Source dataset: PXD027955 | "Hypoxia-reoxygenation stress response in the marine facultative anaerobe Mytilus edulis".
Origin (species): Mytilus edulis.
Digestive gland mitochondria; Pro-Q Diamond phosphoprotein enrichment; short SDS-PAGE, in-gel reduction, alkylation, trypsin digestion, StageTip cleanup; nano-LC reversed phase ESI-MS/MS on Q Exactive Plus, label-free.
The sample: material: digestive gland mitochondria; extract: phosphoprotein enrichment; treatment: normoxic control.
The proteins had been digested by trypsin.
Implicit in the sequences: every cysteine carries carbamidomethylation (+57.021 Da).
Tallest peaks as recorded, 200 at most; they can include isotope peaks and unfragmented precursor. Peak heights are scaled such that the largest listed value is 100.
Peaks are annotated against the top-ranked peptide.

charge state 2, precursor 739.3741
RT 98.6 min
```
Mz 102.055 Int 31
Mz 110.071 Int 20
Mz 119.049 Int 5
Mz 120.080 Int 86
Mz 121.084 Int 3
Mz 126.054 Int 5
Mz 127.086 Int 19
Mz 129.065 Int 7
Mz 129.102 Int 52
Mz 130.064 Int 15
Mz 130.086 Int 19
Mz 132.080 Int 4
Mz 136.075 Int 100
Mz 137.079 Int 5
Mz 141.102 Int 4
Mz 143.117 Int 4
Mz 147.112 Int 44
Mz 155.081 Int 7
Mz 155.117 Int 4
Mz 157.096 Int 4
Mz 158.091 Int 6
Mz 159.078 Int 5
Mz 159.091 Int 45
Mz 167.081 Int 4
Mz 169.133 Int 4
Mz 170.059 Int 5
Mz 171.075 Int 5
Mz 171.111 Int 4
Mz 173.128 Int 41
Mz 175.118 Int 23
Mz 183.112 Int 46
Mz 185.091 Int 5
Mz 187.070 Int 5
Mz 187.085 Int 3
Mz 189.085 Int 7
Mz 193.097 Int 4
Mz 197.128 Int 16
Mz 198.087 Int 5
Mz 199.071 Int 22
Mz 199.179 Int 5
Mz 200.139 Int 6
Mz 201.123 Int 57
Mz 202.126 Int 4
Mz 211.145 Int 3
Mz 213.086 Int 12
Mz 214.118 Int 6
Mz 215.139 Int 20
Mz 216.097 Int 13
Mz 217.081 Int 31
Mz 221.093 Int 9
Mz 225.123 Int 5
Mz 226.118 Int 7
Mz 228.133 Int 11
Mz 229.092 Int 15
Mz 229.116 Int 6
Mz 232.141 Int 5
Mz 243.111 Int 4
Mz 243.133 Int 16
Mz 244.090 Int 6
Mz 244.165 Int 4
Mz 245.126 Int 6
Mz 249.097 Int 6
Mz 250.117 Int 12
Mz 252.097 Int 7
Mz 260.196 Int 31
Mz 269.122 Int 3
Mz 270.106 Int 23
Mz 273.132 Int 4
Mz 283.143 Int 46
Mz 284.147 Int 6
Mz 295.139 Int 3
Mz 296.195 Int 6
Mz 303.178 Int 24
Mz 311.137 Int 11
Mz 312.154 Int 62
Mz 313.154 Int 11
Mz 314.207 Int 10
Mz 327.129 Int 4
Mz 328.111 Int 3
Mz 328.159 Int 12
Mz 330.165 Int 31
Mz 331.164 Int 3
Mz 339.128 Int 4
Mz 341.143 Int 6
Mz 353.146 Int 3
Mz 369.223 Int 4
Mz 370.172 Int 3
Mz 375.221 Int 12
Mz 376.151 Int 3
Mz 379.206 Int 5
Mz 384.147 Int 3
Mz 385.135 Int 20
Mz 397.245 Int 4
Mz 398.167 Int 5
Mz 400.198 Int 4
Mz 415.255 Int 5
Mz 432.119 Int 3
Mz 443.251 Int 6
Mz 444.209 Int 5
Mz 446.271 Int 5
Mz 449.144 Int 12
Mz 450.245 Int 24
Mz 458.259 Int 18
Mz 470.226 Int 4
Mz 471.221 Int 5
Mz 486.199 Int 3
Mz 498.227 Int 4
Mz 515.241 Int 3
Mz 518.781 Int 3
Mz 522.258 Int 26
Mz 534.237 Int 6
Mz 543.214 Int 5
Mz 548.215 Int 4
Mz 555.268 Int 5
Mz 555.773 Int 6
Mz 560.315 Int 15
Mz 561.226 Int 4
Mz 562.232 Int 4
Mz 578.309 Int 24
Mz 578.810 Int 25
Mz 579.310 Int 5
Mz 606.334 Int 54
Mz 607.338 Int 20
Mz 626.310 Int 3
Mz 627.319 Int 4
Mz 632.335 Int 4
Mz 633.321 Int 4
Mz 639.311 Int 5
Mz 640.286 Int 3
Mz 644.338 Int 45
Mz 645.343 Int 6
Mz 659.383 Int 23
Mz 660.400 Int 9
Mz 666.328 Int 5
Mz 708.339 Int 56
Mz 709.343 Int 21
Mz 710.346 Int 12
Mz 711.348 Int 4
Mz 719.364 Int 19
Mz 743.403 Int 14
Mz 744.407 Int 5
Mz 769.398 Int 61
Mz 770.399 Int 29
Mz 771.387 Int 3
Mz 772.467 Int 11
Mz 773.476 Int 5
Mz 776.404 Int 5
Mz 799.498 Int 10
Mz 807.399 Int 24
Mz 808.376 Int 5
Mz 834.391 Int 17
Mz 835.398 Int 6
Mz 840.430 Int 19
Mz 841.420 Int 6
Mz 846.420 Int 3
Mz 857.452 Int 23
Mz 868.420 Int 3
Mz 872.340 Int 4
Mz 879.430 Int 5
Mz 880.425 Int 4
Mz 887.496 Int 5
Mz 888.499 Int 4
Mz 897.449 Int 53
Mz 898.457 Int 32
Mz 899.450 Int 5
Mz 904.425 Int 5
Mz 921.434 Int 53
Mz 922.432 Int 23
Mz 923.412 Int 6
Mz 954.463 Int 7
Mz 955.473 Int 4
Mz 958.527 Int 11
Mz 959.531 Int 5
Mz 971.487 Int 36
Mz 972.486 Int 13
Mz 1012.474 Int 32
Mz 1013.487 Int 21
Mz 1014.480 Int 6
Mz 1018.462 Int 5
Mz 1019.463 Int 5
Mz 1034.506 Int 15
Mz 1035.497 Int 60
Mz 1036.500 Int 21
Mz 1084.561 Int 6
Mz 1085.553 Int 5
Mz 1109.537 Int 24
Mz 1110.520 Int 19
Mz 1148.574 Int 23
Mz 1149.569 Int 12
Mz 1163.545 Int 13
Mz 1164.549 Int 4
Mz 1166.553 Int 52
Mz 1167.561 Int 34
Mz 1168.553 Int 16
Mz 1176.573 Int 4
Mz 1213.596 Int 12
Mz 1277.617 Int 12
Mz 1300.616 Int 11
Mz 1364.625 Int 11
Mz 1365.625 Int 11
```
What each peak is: 147.11 -> y1 +K, 260.20 -> y2 +L, 375.22 -> y3 +D, 522.26 -> y4 +M[Oxidation], 708.34 -> y5 +W, 807.40 -> y6 +V, 921.43 -> y7 +N, 1035.50 -> y8 +N, 1148.57 -> y9 +I, 1277.62 -> y10 +E, 639.31 -> y10^2+, 1364.63 -> y11 +S, 201.12 -> b2 +IS, 330.17 -> b3 +E, 443.25 -> b4 +I, 129.10 -> y1-H2O, 130.09 -> y1-NH3, 458.26 -> y4-CH4SO, 644.34 -> y5-CH4SO, 743.40 -> y6-CH4SO, 857.45 -> y7-CH4SO, 904.43 -> y7-NH3, 971.49 -> y8-CH4SO, 1018.46 -> y8-NH3, 183.11 -> b2-H2O, 312.15 -> b3-H2O, 173.13 -> a2, 415.26 -> a4, 328.16 -> int(NNV), 376.15 -> int(M[Oxidation]DL), 400.20 -> int(NVW), 444.21 -> int(SEIN), 449.14 -> int(WM[Oxidation]D), 471.22 -> int(EINN), 548.22 -> int(VWM[Oxidation]D), 562.23 -> int(WM[Oxidation]DL), 102.06 -> imm(E), 159.09 -> imm(W), 202.13 -> b2 isotope, 313.15 -> b3-H2O isotope, 645.34 -> y5-CH4SO isotope, 709.34 -> y5 isotope, 710.35 -> y5 2nd isotope, 711.35 -> y5 3rd isotope, 744.41 -> y6-CH4SO isotope, 922.43 -> y7 isotope, 972.49 -> y8-CH4SO isotope, 1019.46 -> y8-NH3 isotope, 1036.50 -> y8 isotope, 1149.57 -> y9 isotope, 1365.63 -> y11 isotope
Rank 1: ISEINNVWM[Oxidation]DLK, 0.99
Modified residues: oxidation on M9 | Chemical formula: C65H104N16O21S | From protein: Spectrin beta chain (MEDL_33066, A0A8S3SNE2) | Species: Mytilus edulis | Measured neutral mass: 1476.734 Da
Probably co-isolated: FYGPDGAYGVFAGR, charge 2, m/z 738.85; its peaks: 175.12 -> y1, 232.14 -> y2, 303.18 -> y3, 311.14 -> b2, 450.25 -> y4, 606.33 -> y6, 769.40 -> y7, 840.43 -> y8, 897.45 -> y9, 1109.54 -> y11, 1166.55 -> y12